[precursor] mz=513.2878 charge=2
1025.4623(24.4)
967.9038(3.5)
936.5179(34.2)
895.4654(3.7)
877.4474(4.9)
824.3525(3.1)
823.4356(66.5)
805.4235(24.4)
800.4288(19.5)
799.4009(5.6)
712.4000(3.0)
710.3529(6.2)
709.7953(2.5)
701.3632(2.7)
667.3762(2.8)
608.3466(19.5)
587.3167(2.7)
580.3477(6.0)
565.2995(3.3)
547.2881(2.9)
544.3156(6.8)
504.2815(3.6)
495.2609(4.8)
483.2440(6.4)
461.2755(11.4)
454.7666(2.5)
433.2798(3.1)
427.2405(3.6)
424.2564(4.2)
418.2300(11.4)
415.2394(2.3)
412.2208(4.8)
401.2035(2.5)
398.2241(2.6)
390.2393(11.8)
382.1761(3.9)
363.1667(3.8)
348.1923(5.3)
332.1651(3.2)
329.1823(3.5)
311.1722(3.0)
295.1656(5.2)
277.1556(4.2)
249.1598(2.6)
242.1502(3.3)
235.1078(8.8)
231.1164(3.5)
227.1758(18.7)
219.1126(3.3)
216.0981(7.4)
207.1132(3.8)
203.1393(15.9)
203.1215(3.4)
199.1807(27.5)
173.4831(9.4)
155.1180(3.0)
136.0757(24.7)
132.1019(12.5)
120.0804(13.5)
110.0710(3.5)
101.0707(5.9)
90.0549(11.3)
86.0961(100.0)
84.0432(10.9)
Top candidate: LLYAFSQLA (prob. 0.99)
Modifications: none; Formula: C50H76N10O13; Monoisotopic mass: 1024.5593 Da; Precursor mass error: +1.7 ppm; Matched intensity: 77%; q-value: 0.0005; From protein: Glucoside xylosyltransferase 1 (GXYLT1, Q4G148); Species: Homo sapiens; Neutral mass: 1024.561 Da
Marked peaks: 90.0549: y1, 203.1393: y2, 418.2300: y4, 565.2995: y5, 799.4009: y7, 227.1758: b2, 390.2393: b3, 461.2755: b4, 608.3466: b5, 823.4356: b7, 936.5179: b8, 401.2035: y4-NH3, 547.2881: y5-H2O, 895.4654: y8-NH3, 805.4235: b7-H2O, 199.1807: a2, 433.2798: a4, 580.3477: a5, 504.2815: p-H2O²⁺, 207.1132: internal YA-CO, 216.0981: internal SQ, 219.1126: internal AF, 235.1078: internal YA, 242.1502: internal QL, 249.1598: internal LY-CO, 277.1556: internal LY, 311.1722: internal SQL-H2O, 329.1823: internal SQL, 348.1923: internal LYA, 363.1667: internal FSQ, 382.1761: internal YAF, 495.2609: internal LYAF, 84.0432: Imm-Q-NH3, 86.0961: Imm-L/I, 101.0707: Imm-Q, 120.0804: Imm-F, 136.0757: Imm-Y

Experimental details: Sample from Homo sapiens. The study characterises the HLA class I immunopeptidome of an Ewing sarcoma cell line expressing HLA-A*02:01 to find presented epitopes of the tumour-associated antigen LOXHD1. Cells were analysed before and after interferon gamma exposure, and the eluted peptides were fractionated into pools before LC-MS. Sample conditions: run type: fraction series; strain: SK-N-MC expressing HLA-A*02:01; material: cells; health: Ewing sarcoma; treatment: untreated; extract: HLA class I peptides (bb7.2 immunoprecipitation); fraction: 2. No protease was used to prepare these peptides. Measurements were performed with Orbitrap Fusion as the instrument.